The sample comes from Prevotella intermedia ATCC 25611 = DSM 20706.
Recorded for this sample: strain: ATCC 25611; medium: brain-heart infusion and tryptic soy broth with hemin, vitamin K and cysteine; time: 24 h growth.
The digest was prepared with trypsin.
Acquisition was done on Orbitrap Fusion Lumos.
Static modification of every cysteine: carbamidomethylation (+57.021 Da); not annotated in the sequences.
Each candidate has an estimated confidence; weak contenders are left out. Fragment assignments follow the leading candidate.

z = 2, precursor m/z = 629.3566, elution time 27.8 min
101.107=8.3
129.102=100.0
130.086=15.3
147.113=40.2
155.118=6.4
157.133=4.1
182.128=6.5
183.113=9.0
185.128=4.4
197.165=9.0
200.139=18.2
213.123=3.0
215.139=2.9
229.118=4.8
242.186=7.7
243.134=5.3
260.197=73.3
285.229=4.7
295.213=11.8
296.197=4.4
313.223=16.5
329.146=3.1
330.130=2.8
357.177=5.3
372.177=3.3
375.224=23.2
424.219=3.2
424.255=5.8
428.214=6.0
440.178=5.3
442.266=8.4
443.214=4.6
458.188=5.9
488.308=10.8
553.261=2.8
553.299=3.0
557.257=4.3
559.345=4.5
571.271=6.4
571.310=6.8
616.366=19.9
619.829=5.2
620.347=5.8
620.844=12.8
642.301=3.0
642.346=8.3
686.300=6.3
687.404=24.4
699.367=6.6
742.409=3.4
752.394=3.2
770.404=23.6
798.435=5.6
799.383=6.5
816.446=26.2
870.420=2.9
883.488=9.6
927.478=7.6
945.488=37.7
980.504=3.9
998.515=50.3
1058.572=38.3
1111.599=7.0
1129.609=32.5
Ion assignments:
- 147.113: y1
- 260.197: y2
- 375.224: y3
- 488.308: y4
- 559.345: y5
- 616.366: y6
- 687.404: y7
- 816.446: y8
- 945.488: y9
- 1058.572: y10
- 1129.609: y11
- 200.139: b2
- 313.223: b3
- 442.266: b4
- 571.310: b5
- 642.346: b6
- 699.367: b7
- 770.404: b8
- 883.488: b9
- 998.515: b10
- 1111.599: b11
- 129.102: y1-H2O
- 130.086: y1-NH3
- 242.186: y2-H2O
- 798.435: y8-H2O
- 927.478: y9-H2O
- 182.128: b2-H2O
- 183.113: b2-NH3
- 295.213: b3-H2O
- 296.197: b3-NH3
- 424.255: b4-H2O
- 553.299: b5-H2O
- 752.394: b8-H2O
- 980.504: b10-H2O
- 101.107: a1
- 285.229: a3
- 742.409: a8
- 620.347: precursor-H2O 2+
- 620.844: precursor-NH3 2+
- 157.133: int AI-CO
- 185.128: int AI
- 215.139: int IE-CO
- 229.118: int ID
- 243.134: int IE
- 329.146: int EAGA
- 330.130: int EEA
- 357.177: int GAID
- 372.177: int IEE
- 443.214: int AIEE
Top hit: KAIEEAGAIDLK (confident)
Chemical formula: C55H96N14O19
Monoisotopic mass: 1256.6976 Da
Mass error: +0.8 ppm
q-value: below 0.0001
Residues whose order the peaks leave open: none